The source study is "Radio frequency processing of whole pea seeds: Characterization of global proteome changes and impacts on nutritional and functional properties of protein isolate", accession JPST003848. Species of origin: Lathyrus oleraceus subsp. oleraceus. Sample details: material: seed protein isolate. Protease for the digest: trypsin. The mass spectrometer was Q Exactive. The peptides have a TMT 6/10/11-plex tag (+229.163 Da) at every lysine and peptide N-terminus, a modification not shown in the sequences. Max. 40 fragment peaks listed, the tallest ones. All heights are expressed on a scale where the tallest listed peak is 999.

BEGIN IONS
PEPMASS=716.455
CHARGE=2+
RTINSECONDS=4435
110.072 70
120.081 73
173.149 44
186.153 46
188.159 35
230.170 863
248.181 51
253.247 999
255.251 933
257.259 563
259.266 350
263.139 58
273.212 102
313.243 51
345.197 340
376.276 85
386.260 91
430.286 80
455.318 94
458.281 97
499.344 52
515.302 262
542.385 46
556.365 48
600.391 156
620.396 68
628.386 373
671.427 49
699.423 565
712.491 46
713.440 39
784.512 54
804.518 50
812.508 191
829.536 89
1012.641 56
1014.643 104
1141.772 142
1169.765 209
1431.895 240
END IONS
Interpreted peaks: y2 = 263.139, y3 = 620.396, y5 = 804.518, b1 = 345.197, b2 = 458.281, b3 = 515.302, b4 = 628.386, b5 = 699.423, b6 = 812.508, b7 = 1169.765, a2 = 430.286, a4 = 600.391, a5 = 671.427, a6 = 784.512, a7 = 1141.772, parent = 1431.895, internal AIK = 542.385, imm(F) = 120.081, whole tag = 230.170
Top candidate: DLGLAIKPF (99%)
Elemental formula: C63[13C]8H116N12[15N]2O16
Calculated monoisotopic mass: 1430.8903 Da
Protein: Poly [ADP-ribose] polymerase (KIW84_074439, A0A9D4VTX5)
Protein's organism: Pisum sativum
Residues whose order the peaks leave open: P8-F9